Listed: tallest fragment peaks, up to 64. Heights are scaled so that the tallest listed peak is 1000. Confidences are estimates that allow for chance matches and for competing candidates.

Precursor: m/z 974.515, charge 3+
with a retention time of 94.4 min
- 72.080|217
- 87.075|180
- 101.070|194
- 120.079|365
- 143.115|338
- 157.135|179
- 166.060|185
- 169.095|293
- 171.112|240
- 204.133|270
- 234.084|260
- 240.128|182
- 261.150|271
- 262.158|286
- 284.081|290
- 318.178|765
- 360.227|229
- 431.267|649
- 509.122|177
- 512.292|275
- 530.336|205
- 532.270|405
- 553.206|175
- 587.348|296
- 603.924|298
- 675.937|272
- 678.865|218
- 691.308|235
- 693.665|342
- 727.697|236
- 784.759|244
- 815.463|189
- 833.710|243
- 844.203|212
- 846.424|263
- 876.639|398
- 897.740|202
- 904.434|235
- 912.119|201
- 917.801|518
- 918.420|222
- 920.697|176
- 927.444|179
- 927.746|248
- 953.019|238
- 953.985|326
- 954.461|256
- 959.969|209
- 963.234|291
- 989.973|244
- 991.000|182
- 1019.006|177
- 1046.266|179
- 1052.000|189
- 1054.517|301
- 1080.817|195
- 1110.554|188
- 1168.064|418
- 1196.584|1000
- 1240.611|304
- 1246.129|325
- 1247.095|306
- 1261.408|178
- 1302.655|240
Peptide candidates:
#1 AVFLVGDLAESQLENTDKDVAPFLSSR	0.90
Modified residues: none
Elemental formula: C129H205N33O44
Theoretical neutral mass: 2920.4818 Da
Share of listed intensity explained: 39%
Cleavages seen: 9 of 26
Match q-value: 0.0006
Stretches of unproven order: A1-V2, A9-E10, S11-Q12, L13-R27
Peak assignments: y22(2+) at 1196.584, b3 at 318.178, b4 at 431.267, y25(3+) at 917.801, y21(2+) at 1168.064, imm. F at 120.079, a2 at 143.115, y17(2+) at 953.985, y23(2+) at 1246.129, b6 at 587.348, y15(2+) at 846.424, y24(2+) at 1302.655, b2 at 171.112, internal-VFL at 360.227, imm. V at 72.080, b5 at 530.336, imm. Q at 101.070, b8 at 815.463, y20(2+) at 1110.554

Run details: The specimen is from Morus alba. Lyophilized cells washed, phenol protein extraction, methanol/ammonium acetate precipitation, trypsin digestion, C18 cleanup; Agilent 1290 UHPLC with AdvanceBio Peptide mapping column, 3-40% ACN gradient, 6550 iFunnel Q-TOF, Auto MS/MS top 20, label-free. Recorded for this sample: material: suspension culture cells; extract: total protein, phenol extraction, tryptic digest. Protein cleavage by trypsin. Acquisition: CID on 6550 iFunnel Q-TOF LC/MS.